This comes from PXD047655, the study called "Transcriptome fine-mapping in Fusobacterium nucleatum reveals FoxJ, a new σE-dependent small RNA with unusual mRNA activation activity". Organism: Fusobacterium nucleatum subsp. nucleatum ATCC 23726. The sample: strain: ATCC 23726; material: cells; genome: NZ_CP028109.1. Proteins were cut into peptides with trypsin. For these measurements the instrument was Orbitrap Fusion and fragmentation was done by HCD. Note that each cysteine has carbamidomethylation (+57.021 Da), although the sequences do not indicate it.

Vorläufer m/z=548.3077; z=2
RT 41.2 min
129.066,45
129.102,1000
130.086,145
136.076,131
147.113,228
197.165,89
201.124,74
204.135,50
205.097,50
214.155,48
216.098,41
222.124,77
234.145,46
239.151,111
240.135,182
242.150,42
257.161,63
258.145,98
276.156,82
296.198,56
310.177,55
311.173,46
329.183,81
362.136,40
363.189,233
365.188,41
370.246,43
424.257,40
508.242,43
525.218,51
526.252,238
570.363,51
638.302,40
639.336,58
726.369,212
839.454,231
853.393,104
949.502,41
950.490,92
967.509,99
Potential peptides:
- KQISIYSEK	99%
Modifications: none
Theoretical neutral mass: 1094.5972 Da
Precursor mass error: +3.3 ppm
Protein: Large ribosomal subunit protein bL27 (rpmA, Q8REI3)
Location: 86-94
Organism: Fusobacterium nucleatum
Identified fragments:
m/z 129.10: y1-H2O
m/z 130.09: y1-NH3
m/z 136.08: imm(Y)
m/z 147.11: y1
m/z 201.12: internal-IS
m/z 214.16: internal-QI-CO
m/z 239.15: b2-H2O
m/z 240.14: b2-NH3
m/z 242.15: internal-QI
m/z 257.16: b2
m/z 258.15: y2-H2O
m/z 276.16: y2
m/z 311.17: internal-QIS-H2O
m/z 329.18: internal-QIS
m/z 363.19: y3
m/z 370.25: b3
m/z 508.24: y4-H2O
m/z 526.25: y4
m/z 570.36: b5
m/z 639.34: y5
m/z 726.37: y6
m/z 839.45: y7
m/z 949.50: b8
m/z 950.49: y8-NH3
m/z 967.51: y8